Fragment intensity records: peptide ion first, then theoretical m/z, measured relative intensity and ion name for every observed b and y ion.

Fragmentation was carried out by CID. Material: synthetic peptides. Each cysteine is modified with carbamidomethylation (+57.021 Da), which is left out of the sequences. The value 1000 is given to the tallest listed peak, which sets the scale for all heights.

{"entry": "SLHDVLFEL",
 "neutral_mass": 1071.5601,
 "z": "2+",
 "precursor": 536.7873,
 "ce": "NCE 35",
 "ions": {"201.1234": [9, "b2"], "227.1082": [2, "b4++"], "261.1445": [120, "y2"], "333.1845": [4, "b6++"], "338.1823": [11, "b3"], "406.7187": [56, "b7++"], "408.2129": [147, "y3"], "436.7292": [8, "y7++"], "453.2092": [30, "b4"], "471.2400": [1000, "b8++"], "493.2713": [10, "y8++"], "521.2970": [55, "y4"], "552.2776": [78, "b5"], "620.3654": [4, "y5"], "665.3617": [287, "b6"], "735.3923": [6, "y6"], "812.4301": [503, "b7"], "872.4512": [6, "y7"], "941.4727": [426, "b8"]}}

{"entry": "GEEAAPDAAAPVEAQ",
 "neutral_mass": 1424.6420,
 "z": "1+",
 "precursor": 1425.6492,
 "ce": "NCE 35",
 "ions": {"446.2245": [3, "y4"], "458.1881": [8, "b5"], "543.2773": [203, "y5"], "555.2409": [33, "b6"], "614.3144": [212, "y6"], "670.2679": [18, "b7"], "685.3515": [22, "y7"], "741.3050": [85, "b8"], "756.3887": [57, "y8"], "812.3421": [219, "b9"], "883.3792": [875, "b10"], "968.4683": [1000, "y10"], "980.4319": [20, "b11"], "1039.5055": [236, "y11"], "1079.5004": [191, "b12"], "1110.5426": [78, "y12"], "1208.5430": [306, "b13"], "1239.5852": [53, "y13"], "1279.5801": [432, "b14"], "1368.6278": [9, "y14"]}}

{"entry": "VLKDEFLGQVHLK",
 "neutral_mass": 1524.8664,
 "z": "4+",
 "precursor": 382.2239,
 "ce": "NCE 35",
 "ions": {"147.1128": [24, "y1"], "166.1129": [1, "y4+++"], "171.1310": [8, "b3++"], "199.1315": [10, "y3++"], "213.1598": [65, "b2"], "228.6445": [12, "b4++"], "248.6657": [11, "y4++"], "260.1969": [29, "y2"], "265.5009": [46, "y7+++"], "293.1658": [14, "b5++"], "312.6950": [17, "y5++"], "314.5237": [44, "y8+++"], "341.2057": [324, "y6++"], "341.2547": [324, "b3"], "366.7000": [75, "b6++"], "395.8803": [3, "y10+++"], "397.7478": [383, "y7++"], "423.2420": [36, "b7++"], "438.5786": [678, "y11+++"], "456.2816": [11, "b4"], "460.5942": [13, "b12+++"], "471.2820": [70, "y8++"], "476.2733": [1000, "y12+++"], "496.3242": [66, "y4"], "515.7820": [23, "b9++"], "565.3162": [1, "b10++"], "585.3243": [47, "b5"], "593.3168": [103, "y10++"], "624.3828": [23, "y5"], "657.3643": [15, "y11++"], "681.4042": [85, "y6"], "690.3877": [6, "b12++"], "732.3926": [70, "b6"], "794.4883": [3, "y7"], "845.4767": [2, "b7"], "941.5567": [1, "y8"]}}

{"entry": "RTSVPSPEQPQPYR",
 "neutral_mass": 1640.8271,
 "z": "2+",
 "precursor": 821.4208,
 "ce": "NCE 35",
 "ions": {"258.1561": [18, "b2"], "338.1823": [14, "y2"], "345.1881": [55, "b3"], "363.2007": [3, "b7++"], "435.2350": [109, "y3"], "444.2565": [177, "b4"], "459.2274": [11, "y7++"], "507.7538": [48, "y8++"], "540.2776": [11, "b10++"], "541.3093": [13, "b5"], "551.2698": [23, "y9++"], "563.2936": [24, "y4"], "599.7962": [29, "y10++"], "604.3069": [22, "b11++"], "628.3413": [165, "b6"], "649.3304": [7, "y11++"], "652.8333": [18, "b12++"], "660.3464": [259, "y5"], "692.8464": [27, "y12++"], "725.3940": [53, "b7"], "734.3650": [13, "b13++"], "743.3702": [33, "y13++"], "788.4050": [815, "y6"], "854.4366": [1000, "b8"], "917.4476": [25, "y7"], "982.4952": [550, "b9"], "1014.5003": [219, "y8"], "1079.5480": [35, "b10"], "1101.5323": [53, "y9"], "1198.5851": [679, "y10"], "1207.6066": [567, "b11"], "1297.6536": [99, "y11"], "1304.6593": [5, "b12"], "1384.6855": [154, "y12"], "1467.7227": [276, "b13"], "1485.7333": [314, "y13"]}}

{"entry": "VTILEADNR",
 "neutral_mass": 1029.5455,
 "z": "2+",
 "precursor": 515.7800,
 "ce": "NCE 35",
 "ions": {"175.1190": [12, "y1"], "201.1234": [154, "b2"], "238.1166": [1, "y4++"], "289.1619": [192, "y2"], "302.6379": [2, "y5++"], "314.2074": [128, "b3"], "359.1799": [10, "y6++"], "404.1888": [209, "y3"], "427.2915": [299, "b4"], "475.2259": [512, "y4"], "556.3341": [177, "b5"], "604.2686": [1000, "y5"], "627.3712": [96, "b6"], "717.3526": [826, "y6"], "742.3981": [126, "b7"], "830.4366": [640, "y7"], "856.4411": [15, "b8"], "931.4843": [54, "y8"]}}

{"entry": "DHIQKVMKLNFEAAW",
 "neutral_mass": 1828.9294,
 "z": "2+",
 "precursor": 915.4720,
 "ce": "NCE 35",
 "ions": {"276.1343": [6, "y2"], "347.1714": [4, "y3"], "366.1772": [113, "b3"], "476.2140": [41, "y4"], "490.7709": [2, "b8++"], "494.2358": [72, "b4"], "547.3130": [5, "b9++"], "555.2761": [4, "y9++"], "604.3344": [23, "b10++"], "622.3307": [70, "b5"], "623.2824": [34, "y5"], "668.8577": [18, "y11++"], "677.8687": [36, "b11++"], "721.3992": [109, "b6"], "732.8870": [12, "y12++"], "737.3253": [41, "y6"], "742.3900": [126, "b12++"], "777.9085": [329, "b13++"], "789.4291": [41, "y13++"], "813.4271": [1000, "b14++"], "850.4094": [49, "y7"], "852.4396": [205, "b7"], "857.9585": [606, "y14++"], "978.5043": [126, "y8"], "980.5346": [114, "b8"], "1093.6187": [149, "b9"], "1109.5448": [148, "y9"], "1207.6616": [81, "b10"], "1208.6133": [136, "y10"], "1336.7083": [89, "y11"], "1354.7300": [61, "b11"], "1464.7667": [63, "y12"], "1483.7726": [26, "b12"], "1554.8097": [7, "b13"], "1577.8508": [24, "y13"], "1625.8468": [4, "b14"]}}

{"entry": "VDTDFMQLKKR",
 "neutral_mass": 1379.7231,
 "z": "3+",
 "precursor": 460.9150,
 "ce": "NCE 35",
 "ions": {"152.1106": [1, "y2++"], "175.1190": [44, "y1"], "215.1026": [402, "b2"], "216.1581": [46, "y3++"], "272.7001": [15, "y4++"], "303.2139": [25, "y2"], "316.1503": [45, "b3"], "336.7294": [32, "y5++"], "402.2496": [107, "y6++"], "431.1772": [58, "b4"], "431.3089": [58, "y3"], "544.3929": [15, "y4"], "578.2457": [27, "b5"], "603.8130": [23, "b10++"], "641.3347": [1000, "y10++"], "672.4515": [12, "y5"], "709.2861": [6, "b6"], "803.4920": [2, "y6"], "837.3447": [3, "b7"], "950.4288": [4, "b8"], "950.5604": [4, "y7"], "1078.5238": [3, "b9"], "1166.6350": [1, "y9"]}}

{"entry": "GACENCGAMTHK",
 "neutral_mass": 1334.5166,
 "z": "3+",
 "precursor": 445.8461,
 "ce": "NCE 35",
 "ions": {"129.0659": [12, "b2"], "147.1128": [2, "y1"], "193.1133": [1, "y3++"], "258.6336": [2, "y4++"], "284.1717": [2, "y2"], "289.0965": [48, "b3"], "294.1521": [2, "y5++"], "322.6629": [4, "y6++"], "385.2194": [7, "y3"], "418.1391": [9, "b4"], "459.6996": [58, "y8++"], "516.2599": [21, "y4"], "524.2209": [161, "y9++"], "532.1820": [3, "b5"], "587.2970": [10, "y5"], "604.2363": [1000, "y10++"], "639.7548": [1, "y11++"], "644.3185": [8, "y6"], "692.2126": [2, "b6"], "749.2341": [1, "b7"], "804.3491": [1, "y7"], "820.2712": [1, "b8"], "918.3920": [2, "y8"], "951.3117": [1, "b9"]}}